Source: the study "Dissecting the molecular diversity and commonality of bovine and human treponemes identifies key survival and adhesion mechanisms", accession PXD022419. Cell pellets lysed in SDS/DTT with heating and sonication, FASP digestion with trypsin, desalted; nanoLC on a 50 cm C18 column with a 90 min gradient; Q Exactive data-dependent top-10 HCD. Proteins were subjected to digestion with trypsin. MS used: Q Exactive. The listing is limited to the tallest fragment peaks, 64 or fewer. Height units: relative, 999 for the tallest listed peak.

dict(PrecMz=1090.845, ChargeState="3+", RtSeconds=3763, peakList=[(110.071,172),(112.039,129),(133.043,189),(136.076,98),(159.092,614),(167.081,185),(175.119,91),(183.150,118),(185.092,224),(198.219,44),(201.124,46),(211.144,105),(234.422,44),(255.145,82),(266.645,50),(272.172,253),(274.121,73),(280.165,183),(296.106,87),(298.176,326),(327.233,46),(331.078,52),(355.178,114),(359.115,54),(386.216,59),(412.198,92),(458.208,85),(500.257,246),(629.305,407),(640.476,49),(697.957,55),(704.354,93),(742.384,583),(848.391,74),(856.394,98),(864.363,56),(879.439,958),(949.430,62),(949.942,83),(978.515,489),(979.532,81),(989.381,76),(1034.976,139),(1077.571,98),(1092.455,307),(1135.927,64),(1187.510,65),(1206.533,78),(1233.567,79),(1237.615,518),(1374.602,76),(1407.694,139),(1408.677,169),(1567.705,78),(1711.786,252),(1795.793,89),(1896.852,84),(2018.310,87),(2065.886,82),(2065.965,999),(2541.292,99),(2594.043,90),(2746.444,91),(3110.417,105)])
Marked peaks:
* 175.119 = y1 +R
* 272.172 = y2 +P
* 386.216 = y3 +N
* 500.257 = y4 +N
* 629.305 = y5 +E
* 742.384 = y6 +L
* 879.439 = y7 +H
* 978.515 = y8 +V
* 1077.571 = y9 +V
* 1237.615 = y10 +C(cam)
* 1407.694 = y12 +GL
* 704.354 = y12(2+)
* 1711.786 = y15 +GSC(cam)
* 856.394 = y15(2+)
* 949.430 = y16(2+) +W
* 2065.965 = y18 +PA
* 211.144 = b2 +IP
* 298.176 = b3 +S
* 848.391 = b7
* 1092.455 = b9 +ED
* 255.145 = y2-NH3
* 280.165 = b3-H2O
* 183.150 = a2
* 167.081 = internal PS-H2O
* 185.092 = internal PS
* 201.124 = internal SL
* 274.121 = internal LC(cam)
* 355.178 = internal PAW
* 412.198 = internal PAWG
* 458.208 = internal PSLC(cam)
* 110.071 = immonium H
* 133.043 = immonium C(cam)
* 136.076 = immonium Y
* 159.092 = immonium W
Proposed peptides:
- IPSLC(cam)YNEDLPAWGSC(cam)GLC(cam)VVHLENNPR - 99%
Modified residues: carbamidomethylation on C5, carbamidomethylation on C16 and carbamidomethylation on C19
Calculated monoisotopic mass: 3269.5056 Da
Explained intensity: 78%
Backbone bonds with an ion: 18 of 27
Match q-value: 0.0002